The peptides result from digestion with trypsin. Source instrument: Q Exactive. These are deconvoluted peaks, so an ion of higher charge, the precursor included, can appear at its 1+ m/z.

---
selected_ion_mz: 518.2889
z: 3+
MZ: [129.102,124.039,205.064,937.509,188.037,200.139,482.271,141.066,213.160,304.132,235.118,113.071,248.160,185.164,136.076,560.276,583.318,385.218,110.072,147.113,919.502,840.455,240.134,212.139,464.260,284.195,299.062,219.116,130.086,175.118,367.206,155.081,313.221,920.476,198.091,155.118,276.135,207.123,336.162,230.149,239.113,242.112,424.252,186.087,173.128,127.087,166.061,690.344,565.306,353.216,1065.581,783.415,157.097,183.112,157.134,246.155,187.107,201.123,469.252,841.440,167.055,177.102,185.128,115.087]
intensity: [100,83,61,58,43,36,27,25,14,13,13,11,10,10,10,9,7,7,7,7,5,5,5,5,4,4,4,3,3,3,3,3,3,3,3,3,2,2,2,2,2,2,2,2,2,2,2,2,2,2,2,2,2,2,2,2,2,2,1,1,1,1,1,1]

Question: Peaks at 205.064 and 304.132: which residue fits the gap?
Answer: It works out to 99.068, which fits valine (V) (residue mass 99.068).

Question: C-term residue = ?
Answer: K, that is, lysine.

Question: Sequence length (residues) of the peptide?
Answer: Length: 15 residues.

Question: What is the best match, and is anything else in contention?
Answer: GM[+15.9949]VLAKPGSITPHTK (prob. 99%)

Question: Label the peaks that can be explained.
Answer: 147.113 -> y_1; 248.160 -> y_2; 385.218 -> y_3; 482.271 -> y_4; 583.318 -> y_5; 840.455 -> y_8; 937.509 -> y_9; 469.252 -> y_9++; 205.064 -> b_2; 304.132 -> b_3; 129.102 -> y_1-H2O; 130.086 -> y_1-NH3; 230.149 -> y_2-H2O; 367.206 -> y_3-H2O; 464.260 -> y_4-H2O; 565.306 -> y_5-H2O; 919.502 -> y_9-H2O; 920.476 -> y_9-NH3; 141.066 -> b_2-CH4SO; 240.134 -> b_3-CH4SO; 353.216 -> b_4-CH4SO; 424.252 -> b_5-CH4SO; 276.135 -> a_3; 242.112 -> internal PGS; 284.195 -> internal VLA; 313.221 -> internal LAK; 110.072 -> imm(H)

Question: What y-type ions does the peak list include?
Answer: y1, y2, y3, y4, y5, y8 and y9.

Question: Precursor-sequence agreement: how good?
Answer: Theory gives m/z 518.2887; the error is then +0.4 ppm.